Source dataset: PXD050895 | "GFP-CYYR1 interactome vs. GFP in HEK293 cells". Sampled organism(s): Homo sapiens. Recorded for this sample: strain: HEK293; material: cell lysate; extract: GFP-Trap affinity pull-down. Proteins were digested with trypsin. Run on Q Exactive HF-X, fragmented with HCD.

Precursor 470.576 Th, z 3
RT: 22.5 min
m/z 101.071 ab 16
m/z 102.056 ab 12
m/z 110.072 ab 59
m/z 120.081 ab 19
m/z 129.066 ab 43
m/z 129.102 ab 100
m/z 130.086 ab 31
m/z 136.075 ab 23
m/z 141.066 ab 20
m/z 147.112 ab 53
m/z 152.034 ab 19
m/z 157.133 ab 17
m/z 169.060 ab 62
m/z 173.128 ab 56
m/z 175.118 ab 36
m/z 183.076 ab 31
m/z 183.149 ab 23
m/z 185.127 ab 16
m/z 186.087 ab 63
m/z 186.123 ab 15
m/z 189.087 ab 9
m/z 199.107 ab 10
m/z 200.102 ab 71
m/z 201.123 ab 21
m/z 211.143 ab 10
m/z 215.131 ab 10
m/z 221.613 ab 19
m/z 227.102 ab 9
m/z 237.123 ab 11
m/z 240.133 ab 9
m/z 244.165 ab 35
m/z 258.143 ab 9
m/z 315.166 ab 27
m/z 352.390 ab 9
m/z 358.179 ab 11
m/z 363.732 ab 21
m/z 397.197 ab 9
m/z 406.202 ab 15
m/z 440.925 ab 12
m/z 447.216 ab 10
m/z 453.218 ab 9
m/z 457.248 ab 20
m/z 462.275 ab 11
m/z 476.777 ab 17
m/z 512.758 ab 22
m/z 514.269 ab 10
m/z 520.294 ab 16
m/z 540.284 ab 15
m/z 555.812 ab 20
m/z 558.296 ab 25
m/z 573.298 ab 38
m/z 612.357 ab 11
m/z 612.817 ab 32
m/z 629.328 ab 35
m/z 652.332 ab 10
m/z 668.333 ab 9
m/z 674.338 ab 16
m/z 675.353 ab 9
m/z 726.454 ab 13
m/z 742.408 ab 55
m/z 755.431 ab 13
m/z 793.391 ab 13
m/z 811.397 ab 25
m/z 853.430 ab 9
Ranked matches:
- GQSINVHTPNSQK | 99%
Chemical formula: C58H96N20O21 | Matched intensity: 41% | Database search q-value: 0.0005 | Neutral mass: 1408.706 Da | Order taken from the database: G1-Q2, S3-I4, N5-V6, P9-Q12
Peak assignments:
- y1-H2O, 129.102
- b2, 186.087
- b2-NH3, 169.060
- imm(H), 110.072
- y1, 147.112
- y5, 573.298
- y11²⁺, 612.817
- y1-NH3, 130.086
- internal SIN, 315.166
- y7, 811.397
- y9²⁺, 512.758
- y6, 674.338
- imm(Q), 101.071
- y7²⁺, 406.202
- y7-H2O, 793.391
- y8-NH3²⁺, 447.216
- y2-NH3, 258.143
- y7-H2O²⁺, 397.197
- y12-NH3²⁺, 668.333